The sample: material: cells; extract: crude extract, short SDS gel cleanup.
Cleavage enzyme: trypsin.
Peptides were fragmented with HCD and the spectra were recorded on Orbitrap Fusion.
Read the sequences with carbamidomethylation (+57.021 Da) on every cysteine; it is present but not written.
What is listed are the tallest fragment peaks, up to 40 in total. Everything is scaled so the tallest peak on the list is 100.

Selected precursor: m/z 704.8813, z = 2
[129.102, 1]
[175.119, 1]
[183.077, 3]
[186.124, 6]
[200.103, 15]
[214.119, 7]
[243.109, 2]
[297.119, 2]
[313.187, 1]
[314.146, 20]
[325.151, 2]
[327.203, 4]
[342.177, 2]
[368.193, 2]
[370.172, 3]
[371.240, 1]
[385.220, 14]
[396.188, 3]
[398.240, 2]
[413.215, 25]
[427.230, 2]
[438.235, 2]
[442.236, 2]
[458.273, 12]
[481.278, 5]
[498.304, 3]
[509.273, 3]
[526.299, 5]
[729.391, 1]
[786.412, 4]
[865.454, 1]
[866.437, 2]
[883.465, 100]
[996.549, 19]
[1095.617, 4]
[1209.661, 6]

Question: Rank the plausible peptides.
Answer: AQNVIPGGVDSPVR [0.99]

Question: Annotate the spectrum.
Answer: 175.119 y1 | 371.240 y3 | 458.273 y4 | 729.391 y7 | 786.412 y8 | 883.465 y9 | 442.236 y9++ | 996.549 y10 | 1095.617 y11 | 1209.661 y12 | 200.103 b2 | 314.146 b3 | 413.215 b4 | 526.299 b5 | 865.454 y9-H2O | 866.437 y9-NH3 | 183.077 b2-NH3 | 297.119 b3-NH3 | 396.188 b4-NH3 | 509.273 b5-NH3 | 385.220 a4 | 498.304 a5 | 186.124 int. NV-CO | 214.119 int. NV | 243.109 int. QN | 327.203 int. NVI | 342.177 int. QNV